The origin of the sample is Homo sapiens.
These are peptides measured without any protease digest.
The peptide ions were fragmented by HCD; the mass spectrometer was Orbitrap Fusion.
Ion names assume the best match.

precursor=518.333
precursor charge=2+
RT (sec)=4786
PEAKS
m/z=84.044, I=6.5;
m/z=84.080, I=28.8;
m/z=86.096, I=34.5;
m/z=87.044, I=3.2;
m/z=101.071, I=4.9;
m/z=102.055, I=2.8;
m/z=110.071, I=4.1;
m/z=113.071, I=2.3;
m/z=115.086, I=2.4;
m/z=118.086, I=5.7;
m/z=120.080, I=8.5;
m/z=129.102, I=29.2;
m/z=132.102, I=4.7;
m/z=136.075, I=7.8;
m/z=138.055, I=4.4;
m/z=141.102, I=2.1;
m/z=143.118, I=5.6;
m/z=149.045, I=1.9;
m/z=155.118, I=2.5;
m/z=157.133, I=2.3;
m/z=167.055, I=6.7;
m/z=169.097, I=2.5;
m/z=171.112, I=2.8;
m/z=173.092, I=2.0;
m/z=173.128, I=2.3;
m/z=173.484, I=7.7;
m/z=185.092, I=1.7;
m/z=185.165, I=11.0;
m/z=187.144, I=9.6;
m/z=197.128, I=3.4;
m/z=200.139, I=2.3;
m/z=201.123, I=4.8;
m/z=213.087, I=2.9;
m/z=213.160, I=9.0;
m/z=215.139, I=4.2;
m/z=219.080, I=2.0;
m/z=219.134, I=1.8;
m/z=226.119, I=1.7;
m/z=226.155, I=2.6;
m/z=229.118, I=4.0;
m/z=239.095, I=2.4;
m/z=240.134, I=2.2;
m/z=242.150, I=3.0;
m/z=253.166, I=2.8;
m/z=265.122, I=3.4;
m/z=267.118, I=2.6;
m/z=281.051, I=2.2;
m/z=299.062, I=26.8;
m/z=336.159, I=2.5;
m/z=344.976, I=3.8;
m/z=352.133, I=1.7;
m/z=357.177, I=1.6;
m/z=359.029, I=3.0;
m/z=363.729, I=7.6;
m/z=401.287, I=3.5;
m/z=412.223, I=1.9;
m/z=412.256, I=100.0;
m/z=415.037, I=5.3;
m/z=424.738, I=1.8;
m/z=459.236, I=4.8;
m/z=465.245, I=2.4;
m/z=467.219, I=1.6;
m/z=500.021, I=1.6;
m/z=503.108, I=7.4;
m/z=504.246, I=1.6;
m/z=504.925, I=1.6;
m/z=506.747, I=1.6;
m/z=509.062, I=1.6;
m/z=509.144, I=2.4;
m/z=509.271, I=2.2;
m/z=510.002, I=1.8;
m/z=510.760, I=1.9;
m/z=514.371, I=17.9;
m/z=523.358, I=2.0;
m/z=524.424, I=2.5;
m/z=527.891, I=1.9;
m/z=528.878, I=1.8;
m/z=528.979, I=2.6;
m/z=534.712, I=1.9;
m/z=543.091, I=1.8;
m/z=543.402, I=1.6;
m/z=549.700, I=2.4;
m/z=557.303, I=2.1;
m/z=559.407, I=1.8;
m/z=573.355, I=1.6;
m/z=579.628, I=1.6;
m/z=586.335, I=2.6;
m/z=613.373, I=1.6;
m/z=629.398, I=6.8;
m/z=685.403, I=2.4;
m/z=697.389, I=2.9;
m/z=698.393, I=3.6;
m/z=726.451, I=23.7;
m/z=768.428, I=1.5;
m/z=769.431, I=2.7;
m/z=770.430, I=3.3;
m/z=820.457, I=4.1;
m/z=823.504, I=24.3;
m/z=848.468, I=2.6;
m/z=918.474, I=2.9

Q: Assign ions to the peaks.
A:
y1 +L	132.10
y3 +RI	401.29
y4 +I	514.37
y5 +D	629.40
y6 +P	726.45
y6++	363.73
y7 +P	823.50
y7++	412.26
b2 +VL	213.16
a2	185.17
int(PD-CO)	185.09
int(DI-CO)	201.12
int(PD)	213.09
int(DI)	229.12
Imm-L/I	86.10

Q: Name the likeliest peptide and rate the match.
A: VLPPDIRIL
Confidence: 0.99

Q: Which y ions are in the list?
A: y1, y3, y4, y5, y6 and y7.

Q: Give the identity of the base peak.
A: Peak at m/z 412.256, assigned y7++: the last 7 residues (PPDIRIL), charge 2+.

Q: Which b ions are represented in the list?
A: b2.

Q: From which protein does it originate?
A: tRNA pseudouridine(38/39) synthase (PUS3, Q9BZE2), residues 167 to 175.